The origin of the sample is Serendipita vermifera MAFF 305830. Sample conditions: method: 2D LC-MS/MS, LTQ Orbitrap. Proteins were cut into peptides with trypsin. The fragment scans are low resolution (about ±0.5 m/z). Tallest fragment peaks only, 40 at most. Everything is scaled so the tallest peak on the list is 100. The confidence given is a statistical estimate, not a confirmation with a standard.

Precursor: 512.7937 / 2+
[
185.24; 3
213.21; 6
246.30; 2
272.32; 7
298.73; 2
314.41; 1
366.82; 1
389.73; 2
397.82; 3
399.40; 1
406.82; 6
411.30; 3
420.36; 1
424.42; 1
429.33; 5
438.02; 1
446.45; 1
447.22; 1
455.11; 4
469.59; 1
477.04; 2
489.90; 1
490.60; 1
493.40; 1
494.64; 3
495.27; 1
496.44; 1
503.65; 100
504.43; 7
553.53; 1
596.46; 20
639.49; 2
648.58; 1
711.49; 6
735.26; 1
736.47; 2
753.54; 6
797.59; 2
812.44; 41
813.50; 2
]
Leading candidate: VLTDPINPR
Assignment confidence: 99%
PTMs: none
Elemental formula: C45H77N13O14
Theoretical neutral mass: 1023.5713 Da
Intensity explained: 82%
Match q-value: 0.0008
Order not fixed by the main ion series: V1-L2, P5-N7, P8-R9
Interpreted peaks:
| m/z | ion |
|---|---|
| 272.32 | y2 |
| 596.46 | y5 |
| 298.73 | y5++ |
| 711.49 | y6 |
| 812.44 | y7 |
| 406.82 | y7++ |
| 213.21 | b2 |
| 429.33 | b4 |
| 753.54 | b7 |
| 397.82 | y7-H2O++ |
| 411.30 | b4-H2O |
| 185.24 | a2 |
| 503.65 | precursor-H2O++ |
| 813.50 | y7 isotope |